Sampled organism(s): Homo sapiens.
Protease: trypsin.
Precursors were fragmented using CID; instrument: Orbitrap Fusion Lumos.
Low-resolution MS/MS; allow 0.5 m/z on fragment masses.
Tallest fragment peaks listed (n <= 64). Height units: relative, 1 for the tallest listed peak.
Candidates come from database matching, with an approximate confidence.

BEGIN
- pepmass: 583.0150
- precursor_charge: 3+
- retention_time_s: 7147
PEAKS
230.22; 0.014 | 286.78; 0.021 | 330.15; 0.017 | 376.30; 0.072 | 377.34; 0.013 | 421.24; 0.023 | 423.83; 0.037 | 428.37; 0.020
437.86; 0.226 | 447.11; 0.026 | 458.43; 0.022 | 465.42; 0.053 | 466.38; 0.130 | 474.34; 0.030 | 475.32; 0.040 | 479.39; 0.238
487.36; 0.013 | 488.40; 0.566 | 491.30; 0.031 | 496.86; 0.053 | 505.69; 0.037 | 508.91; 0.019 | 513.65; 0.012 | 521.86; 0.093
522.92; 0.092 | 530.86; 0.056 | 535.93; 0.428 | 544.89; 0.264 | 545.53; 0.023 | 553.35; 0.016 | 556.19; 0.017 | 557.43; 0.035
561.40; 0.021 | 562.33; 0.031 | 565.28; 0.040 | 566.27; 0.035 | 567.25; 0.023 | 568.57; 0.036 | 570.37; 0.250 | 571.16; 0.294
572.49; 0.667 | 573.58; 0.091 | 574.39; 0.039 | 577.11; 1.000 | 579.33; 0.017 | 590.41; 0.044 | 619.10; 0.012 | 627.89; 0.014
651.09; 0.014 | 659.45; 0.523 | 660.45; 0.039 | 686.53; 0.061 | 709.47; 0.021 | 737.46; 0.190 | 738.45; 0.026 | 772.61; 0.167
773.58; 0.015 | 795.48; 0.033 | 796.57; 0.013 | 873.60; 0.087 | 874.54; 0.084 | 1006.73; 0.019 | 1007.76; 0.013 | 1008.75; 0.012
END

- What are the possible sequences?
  {"(tmt)-NFVFHTLSPVK(tmt)": "confident"}

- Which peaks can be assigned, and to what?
  286.78 -> y3(2+), 376.30 -> y1, 377.34 -> y1 isotope, 458.43 -> y2-NH3, 474.34 -> b2-NH3, 475.32 -> y2, 479.39 -> b6-H2O(2+), 488.40 -> b6(2+), 491.30 -> b2, 496.86 -> y7-H2O(2+), 535.93 -> b7-H2O(2+), 544.89 -> b7(2+), 562.33 -> a3, 570.37 -> y8-H2O(2+), 572.49 -> y3, 573.58 -> y3 isotope, 577.11 -> precursor-H2O(3+), 590.41 -> b3, 659.45 -> y4, 660.45 -> y4 isotope, 686.53 -> b10(2+), 709.47 -> a4, 737.46 -> b4, 738.45 -> b4 isotope, 772.61 -> y5, 773.58 -> y5 isotope, 873.60 -> y6

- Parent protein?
  Claspin (CLSPN, Q9HAW4), residues 1282 to 1292.

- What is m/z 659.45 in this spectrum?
  The m/z 659.45 peak is y4, meaning the last 4 residues (SPVK), charge 1+.

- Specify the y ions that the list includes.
  y1, y2, y3, y4, y5 and y6.

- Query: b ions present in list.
  b2, b3, b4, b6, b7 and b10.